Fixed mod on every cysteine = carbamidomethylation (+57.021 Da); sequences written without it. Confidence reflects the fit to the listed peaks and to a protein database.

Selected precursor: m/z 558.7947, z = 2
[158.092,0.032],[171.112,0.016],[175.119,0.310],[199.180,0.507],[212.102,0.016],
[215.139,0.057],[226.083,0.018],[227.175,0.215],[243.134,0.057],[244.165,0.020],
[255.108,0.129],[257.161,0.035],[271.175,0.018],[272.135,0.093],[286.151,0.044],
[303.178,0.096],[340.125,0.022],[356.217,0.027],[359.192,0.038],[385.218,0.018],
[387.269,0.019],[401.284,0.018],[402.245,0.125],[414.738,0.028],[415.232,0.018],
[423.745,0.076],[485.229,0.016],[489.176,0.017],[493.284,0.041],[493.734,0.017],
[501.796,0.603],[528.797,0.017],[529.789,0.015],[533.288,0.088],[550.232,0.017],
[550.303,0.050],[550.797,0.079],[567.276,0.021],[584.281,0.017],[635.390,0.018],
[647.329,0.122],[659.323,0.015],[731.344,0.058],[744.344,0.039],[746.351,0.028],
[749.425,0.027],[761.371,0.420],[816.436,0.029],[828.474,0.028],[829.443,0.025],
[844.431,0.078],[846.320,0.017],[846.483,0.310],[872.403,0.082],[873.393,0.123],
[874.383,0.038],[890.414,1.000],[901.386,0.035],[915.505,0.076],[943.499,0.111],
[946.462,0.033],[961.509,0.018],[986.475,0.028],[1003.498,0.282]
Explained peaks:
m/z 175.119: y(1)
m/z 303.178: y(2)
m/z 402.245: y(3)
m/z 533.288: y(4)
m/z 647.329: y(5)
m/z 761.371: y(6)
m/z 890.414: y(7)
m/z 1003.498: y(8)
m/z 227.175: b(2)
m/z 356.217: b(3)
m/z 158.092: y(1)-NH3
m/z 286.151: y(2)-NH3
m/z 385.218: y(3)-NH3
m/z 744.344: y(6)-NH3
m/z 872.403: y(7)-H2O
m/z 873.393: y(7)-NH3
m/z 986.475: y(8)-NH3
m/z 493.734: y(8)-NH3++
m/z 567.276: b(5)-NH3
m/z 199.180: a(2)
m/z 215.139: int(LE-CO)
m/z 243.134: int(LE)
m/z 489.176: int(ENNM)
Peptide: ILENNMVQR (99%)
Theoretical neutral mass: 1115.5757 Da
Error: -0.8 ppm
Intensity explained: 61%
Source protein: Fumarate reductase iron-sulfur subunit (frdB2, O66892)
Measured neutral mass: 1115.575 Da

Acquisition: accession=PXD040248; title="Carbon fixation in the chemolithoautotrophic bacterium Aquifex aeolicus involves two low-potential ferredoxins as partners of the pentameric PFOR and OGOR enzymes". Sample origin: Aquifex aeolicus. The proteins underwent trypsin digestion. Note that the data were acquired on Q Exactive with HCD fragmentation.